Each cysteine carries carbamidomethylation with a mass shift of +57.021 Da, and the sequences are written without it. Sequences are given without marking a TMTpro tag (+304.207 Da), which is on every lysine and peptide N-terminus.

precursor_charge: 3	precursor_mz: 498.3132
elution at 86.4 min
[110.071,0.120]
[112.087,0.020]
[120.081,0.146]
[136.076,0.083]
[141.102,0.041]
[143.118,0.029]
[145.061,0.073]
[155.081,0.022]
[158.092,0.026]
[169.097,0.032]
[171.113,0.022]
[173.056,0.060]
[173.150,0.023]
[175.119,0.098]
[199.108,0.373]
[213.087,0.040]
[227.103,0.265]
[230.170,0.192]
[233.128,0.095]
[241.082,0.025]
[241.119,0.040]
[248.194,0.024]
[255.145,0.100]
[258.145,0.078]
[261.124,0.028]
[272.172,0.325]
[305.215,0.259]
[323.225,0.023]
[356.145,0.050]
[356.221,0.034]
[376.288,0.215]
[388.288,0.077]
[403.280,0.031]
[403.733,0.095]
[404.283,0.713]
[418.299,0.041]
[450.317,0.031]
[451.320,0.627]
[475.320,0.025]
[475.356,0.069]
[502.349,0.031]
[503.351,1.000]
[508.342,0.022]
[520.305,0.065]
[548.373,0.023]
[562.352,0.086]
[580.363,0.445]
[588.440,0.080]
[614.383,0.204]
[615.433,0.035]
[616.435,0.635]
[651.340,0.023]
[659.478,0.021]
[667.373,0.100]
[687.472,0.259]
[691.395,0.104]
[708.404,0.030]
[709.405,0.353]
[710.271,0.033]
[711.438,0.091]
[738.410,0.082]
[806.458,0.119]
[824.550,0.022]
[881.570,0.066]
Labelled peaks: y1 +K 451.320, y2 +E 580.363, y3 +E 709.405, y4 +P 806.458, y4^2+ 403.733, b1 +V 404.283, b2 +V 503.351, b3 +L 616.435, b4 +A 687.472, y2-18 562.352, y3-18 691.395, a1 376.288, a2 475.356, a3 588.440, a4 659.478, int(AP-28) 141.102, int(AP) 169.097, int(PE-28) 199.108, int(PE) 227.103, int(PEE) 356.145, cleaved tag 305.215
Best candidate: VVLAPEEK
Certainty: 0.99
Calculated monoisotopic mass: 1491.9158 Da
Error: +1.3 ppm
Share of listed intensity explained: 68%
Backbone bonds with an ion: 7 of 7

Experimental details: This one is from Homo sapiens. Proteolytic enzyme: trypsin. Measured on Orbitrap Exploris 480 (HCD).